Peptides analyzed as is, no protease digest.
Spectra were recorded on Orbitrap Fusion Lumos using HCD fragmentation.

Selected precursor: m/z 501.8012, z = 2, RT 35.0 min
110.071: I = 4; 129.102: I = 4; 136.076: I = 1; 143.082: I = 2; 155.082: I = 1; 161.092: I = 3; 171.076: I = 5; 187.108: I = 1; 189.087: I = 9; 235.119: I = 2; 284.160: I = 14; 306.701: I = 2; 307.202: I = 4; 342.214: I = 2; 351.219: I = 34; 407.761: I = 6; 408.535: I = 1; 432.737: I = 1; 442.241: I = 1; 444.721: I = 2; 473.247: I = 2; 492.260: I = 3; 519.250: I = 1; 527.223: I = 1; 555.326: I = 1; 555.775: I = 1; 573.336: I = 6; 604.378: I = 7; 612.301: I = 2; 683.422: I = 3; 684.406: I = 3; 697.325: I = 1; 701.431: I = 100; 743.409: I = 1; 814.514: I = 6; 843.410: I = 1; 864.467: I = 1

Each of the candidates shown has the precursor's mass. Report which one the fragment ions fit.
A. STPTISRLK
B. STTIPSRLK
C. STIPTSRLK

C - STIPTSRLK. b and y ions matched to peaks: 4 for A, 4 for B and 7 for C.

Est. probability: 99%
Labelled peaks: 604.378 -> y5, 701.431 -> y6, 351.219 -> y6^2, 814.514 -> y7, 407.761 -> y7^2, 189.087 -> b2, 743.409 -> b7, 129.102 -> y1-H2O, 683.422 -> y6-H2O, 684.406 -> y6-NH3, 342.214 -> y6-H2O^2, 171.076 -> b2-H2O, 284.160 -> b3-H2O, 161.092 -> a2, 442.241 -> internal-PTSR, 555.326 -> internal-PTSRL